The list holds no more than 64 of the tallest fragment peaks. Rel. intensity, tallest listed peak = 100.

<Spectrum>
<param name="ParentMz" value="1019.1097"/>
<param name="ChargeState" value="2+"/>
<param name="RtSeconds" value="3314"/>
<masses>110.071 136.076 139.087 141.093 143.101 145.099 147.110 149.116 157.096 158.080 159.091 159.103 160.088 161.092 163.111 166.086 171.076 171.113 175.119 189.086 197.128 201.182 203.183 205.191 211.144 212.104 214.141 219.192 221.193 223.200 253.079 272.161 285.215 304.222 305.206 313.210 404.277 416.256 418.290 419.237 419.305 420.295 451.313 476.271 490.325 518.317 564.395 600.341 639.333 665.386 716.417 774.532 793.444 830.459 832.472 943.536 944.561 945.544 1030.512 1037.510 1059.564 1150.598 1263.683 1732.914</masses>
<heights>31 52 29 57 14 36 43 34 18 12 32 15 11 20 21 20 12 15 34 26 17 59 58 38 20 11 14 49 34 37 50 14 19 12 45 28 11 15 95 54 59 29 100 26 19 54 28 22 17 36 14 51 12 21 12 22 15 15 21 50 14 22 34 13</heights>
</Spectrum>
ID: [iTRAQ8plex]-NVFQEDILPLLK[iTRAQ8plex]
ID confidence: 98%
Close rivals: n/a
Chemical formula: C81[13C]14H157N21[15N]2O25
Calculated monoisotopic mass: 2036.2131 Da
Share of listed intensity explained: 21%
Cleavages seen: 8 of 11
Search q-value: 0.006
Fragment matches:
y1 451.313
a2 490.325
b2 518.317
y2 564.395
b3 665.386
y4 774.532
b4 793.444
b6 1037.510
b7 1150.598
b8 1263.683

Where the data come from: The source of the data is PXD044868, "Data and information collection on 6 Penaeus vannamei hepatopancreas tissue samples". In terms of species, the sample is from Penaeus vannamei. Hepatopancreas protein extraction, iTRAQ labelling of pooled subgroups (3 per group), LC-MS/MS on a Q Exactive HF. Experimental condition: material: hepatopancreas; treatment: white spot syndrome virus infection; time: 12 h post infection. Digestion of the proteins employed trypsin. Analysis was carried out on Q Exactive HF.